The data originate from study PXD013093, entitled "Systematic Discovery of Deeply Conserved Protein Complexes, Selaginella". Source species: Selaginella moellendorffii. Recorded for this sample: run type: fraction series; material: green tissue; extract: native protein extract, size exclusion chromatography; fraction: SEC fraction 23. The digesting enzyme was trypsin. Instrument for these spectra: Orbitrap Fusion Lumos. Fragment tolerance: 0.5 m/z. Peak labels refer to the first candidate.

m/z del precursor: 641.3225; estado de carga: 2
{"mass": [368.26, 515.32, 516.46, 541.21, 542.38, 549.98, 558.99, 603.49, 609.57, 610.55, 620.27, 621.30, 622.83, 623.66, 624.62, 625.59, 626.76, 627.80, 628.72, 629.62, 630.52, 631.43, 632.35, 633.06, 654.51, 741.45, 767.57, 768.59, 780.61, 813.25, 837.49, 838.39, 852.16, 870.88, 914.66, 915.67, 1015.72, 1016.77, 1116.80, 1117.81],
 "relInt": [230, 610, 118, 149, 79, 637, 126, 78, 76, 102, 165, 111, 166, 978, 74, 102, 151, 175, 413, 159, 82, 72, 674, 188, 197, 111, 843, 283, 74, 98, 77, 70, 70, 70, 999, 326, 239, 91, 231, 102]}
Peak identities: 368.26 [y3]; 515.32 [y4]; 516.46 [y4 M+1]; 541.21 [b5]; 610.55 [y5-H2O]; 628.72 [y5]; 629.62 [y5 M+1]; 632.35 [prec-H2O++]; 654.51 [b6]; 741.45 [y6]; 767.57 [b7]; 768.59 [b7 M+1]; 914.66 [b8]; 915.67 [b8 M+1]; 1015.72 [b9]; 1016.77 [b9 M+1]; 1116.80 [b10]; 1117.81 [b10 M+1]
Proposed peptide: APEDQLLFTTF
Confidence: 0.99
Molecular formula: C60H88N12O19; Monoisotopic mass: 1280.6289 Da; Mass error: +1.2 ppm; Matched intensity: 61%; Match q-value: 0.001; Neutral mass: 1280.630 Da; Termini: one end was not made by the enzyme; Order taken from the database: A1-Q5